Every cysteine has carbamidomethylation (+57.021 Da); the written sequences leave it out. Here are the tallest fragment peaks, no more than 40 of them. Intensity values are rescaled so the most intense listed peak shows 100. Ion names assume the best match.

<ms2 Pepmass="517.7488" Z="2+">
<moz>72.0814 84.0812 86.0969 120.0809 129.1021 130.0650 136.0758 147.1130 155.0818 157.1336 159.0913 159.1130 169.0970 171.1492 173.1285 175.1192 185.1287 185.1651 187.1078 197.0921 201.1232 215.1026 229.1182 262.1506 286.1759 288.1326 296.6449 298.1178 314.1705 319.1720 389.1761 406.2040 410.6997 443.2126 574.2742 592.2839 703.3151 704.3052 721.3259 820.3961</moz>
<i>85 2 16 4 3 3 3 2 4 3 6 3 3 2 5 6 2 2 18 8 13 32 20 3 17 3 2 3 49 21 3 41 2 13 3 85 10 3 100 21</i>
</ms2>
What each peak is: 175.1192: y1, 262.1506: y2, 319.1720: y3, 406.2040: y4, 592.2839: y5, 296.6449: y5²⁺, 721.3259: y6, 820.3961: y7, 410.6997: y7²⁺, 215.1026: b2, 314.1705: b3, 443.2126: b4, 389.1761: y4-NH3, 574.2742: y5-H2O, 288.1326: y5-NH3²⁺, 703.3151: y6-H2O, 704.3052: y6-NH3, 197.0921: b2-H2O, 187.1078: a2, 286.1759: a3, 201.1232: internal VE-CO, 229.1182: internal VE, 72.0814: imm. V, 159.0913: imm. W
ID: [+27.9949]-SVVEWSGSR
Chance of being right: 90%
PTMs: formylation on the N-terminus | Molecular formula: C44H67N13O16 | Monoisotopic mass: 1033.4829 Da | Precursor error: +0.2 ppm | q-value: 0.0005 | Measured neutral mass: 1033.483 Da | Order not fixed by the main ion series: S1-V2

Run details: Sample: Arabidopsis thaliana. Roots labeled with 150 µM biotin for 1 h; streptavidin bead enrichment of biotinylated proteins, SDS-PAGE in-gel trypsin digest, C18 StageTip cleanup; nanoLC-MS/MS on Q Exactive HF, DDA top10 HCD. The sample: strain: Col-0; material: root; treatment: biotin 150 µM, 1 h; extract: streptavidin pull-down of biotinylated proteins. Digest: trypsin. Source instrument: Q Exactive HF. Fragments with a clear isotope pattern were recalculated as singly charged ions.